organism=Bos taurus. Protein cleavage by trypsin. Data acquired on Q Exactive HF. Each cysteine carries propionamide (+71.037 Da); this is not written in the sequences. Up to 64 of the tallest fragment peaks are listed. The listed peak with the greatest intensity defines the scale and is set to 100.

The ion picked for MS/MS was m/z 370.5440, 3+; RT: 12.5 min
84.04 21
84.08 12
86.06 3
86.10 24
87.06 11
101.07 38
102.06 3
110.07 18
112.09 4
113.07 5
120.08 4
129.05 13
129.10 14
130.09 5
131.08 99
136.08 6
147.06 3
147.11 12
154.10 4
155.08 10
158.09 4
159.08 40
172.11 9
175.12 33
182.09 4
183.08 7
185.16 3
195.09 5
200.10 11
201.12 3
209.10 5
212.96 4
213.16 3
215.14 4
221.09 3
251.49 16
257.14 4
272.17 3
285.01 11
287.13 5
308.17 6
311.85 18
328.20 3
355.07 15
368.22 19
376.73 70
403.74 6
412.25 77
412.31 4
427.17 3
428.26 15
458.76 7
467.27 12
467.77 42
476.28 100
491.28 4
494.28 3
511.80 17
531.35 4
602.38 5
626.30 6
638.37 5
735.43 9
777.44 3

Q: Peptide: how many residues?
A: 11 residues long.

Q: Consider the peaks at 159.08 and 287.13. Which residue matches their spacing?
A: The interval measures 128.05 and matches glutamine (Q), residue mass 128.06.

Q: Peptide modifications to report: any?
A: The answer is no.

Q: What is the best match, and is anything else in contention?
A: SAQAPARPGVR (confidence 99%)

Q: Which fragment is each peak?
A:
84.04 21 immonium Q-NH3
84.08 12 n/a
86.06 3 n/a
86.10 24 n/a
87.06 11 n/a
101.07 38 immonium Q
102.06 3 n/a
110.07 18 n/a
112.09 4 immonium R-NH3
113.07 5 n/a
120.08 4 n/a
129.05 13 n/a
129.10 14 n/a
130.09 5 n/a
131.08 99 a2
136.08 6 n/a
147.06 3 n/a
147.11 12 n/a
154.10 4 n/a
155.08 10 internal-PG
158.09 4 y1-NH3
159.08 40 b2
172.11 9 internal-AQ-CO
175.12 33 y1
182.09 4 n/a
183.08 7 n/a
185.16 3 n/a
195.09 5 n/a
200.10 11 internal-AQ
201.12 3 n/a
209.10 5 n/a
212.96 4 n/a
213.16 3 n/a
215.14 4 n/a
221.09 3 n/a
251.49 16 n/a
257.14 4 n/a
272.17 3 n/a
285.01 11 n/a
287.13 5 b3
308.17 6 n/a
311.85 18 n/a
328.20 3 y6 2+
355.07 15 n/a
368.22 19 y7-NH3 2+
376.73 70 y7 2+
403.74 6 y8-NH3 2+
412.25 77 y8 2+
412.31 4 n/a
427.17 3 n/a
428.26 15 y4
458.76 7 n/a
467.27 12 n/a
467.77 42 y9-NH3 2+
476.28 100 y9 2+
491.28 4 n/a
494.28 3 n/a
511.80 17 y10 2+
531.35 4 n/a
602.38 5 n/a
626.30 6 n/a
638.37 5 y6-NH3
735.43 9 y7-NH3
777.44 3 n/a